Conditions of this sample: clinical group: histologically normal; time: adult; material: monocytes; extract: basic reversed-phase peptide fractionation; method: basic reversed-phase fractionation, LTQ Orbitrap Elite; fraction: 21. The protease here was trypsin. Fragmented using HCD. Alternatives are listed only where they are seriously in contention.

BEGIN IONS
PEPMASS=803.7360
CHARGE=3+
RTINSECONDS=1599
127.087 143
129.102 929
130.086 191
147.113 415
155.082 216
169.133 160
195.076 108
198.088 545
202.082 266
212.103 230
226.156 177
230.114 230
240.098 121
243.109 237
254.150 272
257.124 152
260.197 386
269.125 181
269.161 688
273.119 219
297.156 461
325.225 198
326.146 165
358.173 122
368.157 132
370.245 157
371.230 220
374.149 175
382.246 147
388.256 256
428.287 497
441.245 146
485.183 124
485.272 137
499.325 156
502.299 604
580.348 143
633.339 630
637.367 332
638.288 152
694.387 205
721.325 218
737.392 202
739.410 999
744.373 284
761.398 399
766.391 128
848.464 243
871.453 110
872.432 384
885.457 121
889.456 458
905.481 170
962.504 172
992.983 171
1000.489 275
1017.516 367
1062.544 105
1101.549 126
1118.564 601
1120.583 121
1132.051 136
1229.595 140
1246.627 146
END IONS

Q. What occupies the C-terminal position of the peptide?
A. K, lysine.

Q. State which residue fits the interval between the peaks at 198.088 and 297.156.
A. Difference 99.068, in line with valine (V) (residue mass 99.068).

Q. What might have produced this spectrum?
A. {"[Carbamyl]-GPVKPTGGPGGGGTQTQQQMNQLK": "99%"}

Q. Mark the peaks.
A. 129.10 y1-H2O, 269.16 a3, 633.34 y5, 502.30 y4, 1118.56 y9, 198.09 b2, 297.16 b3, 889.46 y7, 147.11 y1, 761.40 y6, 260.20 y2, 872.43 y7-NH3, 1017.52 y8, 744.37 y6-NH3, 1000.49 y8-NH3, 388.26 y3, 243.11 int NQ, 212.10 int GGP, 230.11 int TQ, 371.23 y3-NH3, 273.12 int GGGT, 155.08 int GP, 737.39 b8, 325.23 int PVK, 130.09 y1-NH3, 269.13 int GGPG, 226.16 int KP, 374.15 int QMN, 992.98 y20(2+), 326.15 int PGGGG, 370.25 y3-H2O, 257.12 int QQ, 1246.63 y10, 580.35 int PVKPTG, 127.09 int GP-CO, 1229.60 y10-NH3, 485.27 y4-NH3, 1132.05 b23(2+), 358.17 int QTQ, 1062.54 b13

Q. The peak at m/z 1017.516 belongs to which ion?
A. The signal at m/z 1017.516 corresponds to y8, namely the last 8 residues (QQQMNQLK), charge 1+.

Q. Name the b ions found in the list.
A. b2, b3, b8, b13 and b23.

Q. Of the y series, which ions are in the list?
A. y1, y2, y3, y4, y5, y6, y7, y8, y9, y10 and y20.

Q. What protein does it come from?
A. Probable ATP-dependent RNA helicase DDX6 (DDX6, P26196), residues 23 to 46.